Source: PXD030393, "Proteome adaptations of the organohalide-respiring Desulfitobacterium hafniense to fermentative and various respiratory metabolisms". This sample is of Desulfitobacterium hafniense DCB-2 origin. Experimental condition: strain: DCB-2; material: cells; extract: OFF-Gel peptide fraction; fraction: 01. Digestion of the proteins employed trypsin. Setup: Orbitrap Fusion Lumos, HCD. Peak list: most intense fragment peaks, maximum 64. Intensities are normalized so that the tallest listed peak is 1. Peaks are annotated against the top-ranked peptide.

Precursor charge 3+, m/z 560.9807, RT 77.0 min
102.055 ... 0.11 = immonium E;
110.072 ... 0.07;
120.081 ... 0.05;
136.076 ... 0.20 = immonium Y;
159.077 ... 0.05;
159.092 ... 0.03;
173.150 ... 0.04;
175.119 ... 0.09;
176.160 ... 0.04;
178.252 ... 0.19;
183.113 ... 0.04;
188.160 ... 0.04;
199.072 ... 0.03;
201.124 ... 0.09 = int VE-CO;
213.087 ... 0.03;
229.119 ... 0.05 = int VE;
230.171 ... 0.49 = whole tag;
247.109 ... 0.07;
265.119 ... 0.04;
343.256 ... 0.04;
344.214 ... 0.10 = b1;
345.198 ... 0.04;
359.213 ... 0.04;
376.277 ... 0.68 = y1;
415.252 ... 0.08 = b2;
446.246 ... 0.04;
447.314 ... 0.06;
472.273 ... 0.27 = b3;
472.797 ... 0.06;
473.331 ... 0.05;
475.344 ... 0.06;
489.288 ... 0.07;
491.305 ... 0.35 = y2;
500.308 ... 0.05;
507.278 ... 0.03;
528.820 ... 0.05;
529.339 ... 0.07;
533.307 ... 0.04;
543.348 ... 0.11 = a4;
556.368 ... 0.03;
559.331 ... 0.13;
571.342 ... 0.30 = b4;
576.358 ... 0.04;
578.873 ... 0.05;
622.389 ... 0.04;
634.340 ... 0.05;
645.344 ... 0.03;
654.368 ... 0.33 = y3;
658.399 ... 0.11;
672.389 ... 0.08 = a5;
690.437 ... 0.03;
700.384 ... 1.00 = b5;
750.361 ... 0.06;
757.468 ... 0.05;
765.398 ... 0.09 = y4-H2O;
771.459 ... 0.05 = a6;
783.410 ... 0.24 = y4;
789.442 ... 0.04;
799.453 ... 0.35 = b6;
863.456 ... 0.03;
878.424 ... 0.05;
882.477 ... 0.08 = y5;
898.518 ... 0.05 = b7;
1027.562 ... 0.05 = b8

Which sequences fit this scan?
(tmt)-NAGVEVVEYDK(tmt), very strong

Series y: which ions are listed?
y1, y2, y3, y4 and y5.

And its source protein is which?
Glycosyl transferase group 1 (Dhaf_4176, B8FTU2), residues 52 to 62.

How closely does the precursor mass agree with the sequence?
The calculated m/z is 560.9785, so the error is +4.0 ppm.